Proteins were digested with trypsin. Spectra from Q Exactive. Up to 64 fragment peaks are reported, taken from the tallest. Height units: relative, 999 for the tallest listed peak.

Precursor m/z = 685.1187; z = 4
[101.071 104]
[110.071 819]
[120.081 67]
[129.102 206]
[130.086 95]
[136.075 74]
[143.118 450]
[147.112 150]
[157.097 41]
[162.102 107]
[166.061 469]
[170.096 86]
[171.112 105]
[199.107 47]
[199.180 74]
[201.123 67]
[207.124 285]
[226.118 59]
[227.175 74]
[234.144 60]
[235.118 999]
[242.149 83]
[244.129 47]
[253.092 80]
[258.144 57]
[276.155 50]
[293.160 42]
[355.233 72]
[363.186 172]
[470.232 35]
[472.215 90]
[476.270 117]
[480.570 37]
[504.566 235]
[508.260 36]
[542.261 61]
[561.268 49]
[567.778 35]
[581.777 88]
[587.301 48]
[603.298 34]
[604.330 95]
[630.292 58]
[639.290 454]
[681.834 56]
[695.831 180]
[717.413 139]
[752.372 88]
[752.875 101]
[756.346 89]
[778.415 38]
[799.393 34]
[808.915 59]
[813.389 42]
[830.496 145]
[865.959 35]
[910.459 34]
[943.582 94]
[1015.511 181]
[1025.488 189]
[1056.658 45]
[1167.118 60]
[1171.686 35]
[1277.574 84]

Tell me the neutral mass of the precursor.
It comes to 2736.446 Da, via (m/z − 1.00728) × 4.

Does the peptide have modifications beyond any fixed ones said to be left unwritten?
Modifications to report: none.

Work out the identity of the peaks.
immonium Q = 101.07, immonium H = 110.07, y(1)-H2O = 129.10, y(1)-NH3 = 130.09, a(2) = 143.12, y(1) = 147.11, b(2) = 171.11, y(2)-H2O = 258.14, y(2) = 276.16, int. LLQ = 355.23, y(3) = 363.19, int. PESR = 470.23, y(4) = 476.27, b(10)-NH3^2+ = 542.26, b(15)^3+ = 561.27, y(5)-NH3 = 587.30, y(5) = 604.33, y(6) = 717.41, y(20)^3+ = 778.42, y(7) = 830.50, y(8) = 943.58, y(9) = 1056.66, y(20)^2+ = 1167.12, y(10) = 1171.69

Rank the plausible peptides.
AVPHPESRPETIDHDLLLLQLSEK - secure

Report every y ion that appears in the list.
y1, y2, y3, y4, y5, y6, y7, y8, y9, y10 and y20.

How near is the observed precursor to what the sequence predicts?
Calculated m/z: 685.1184; error: +0.4 ppm.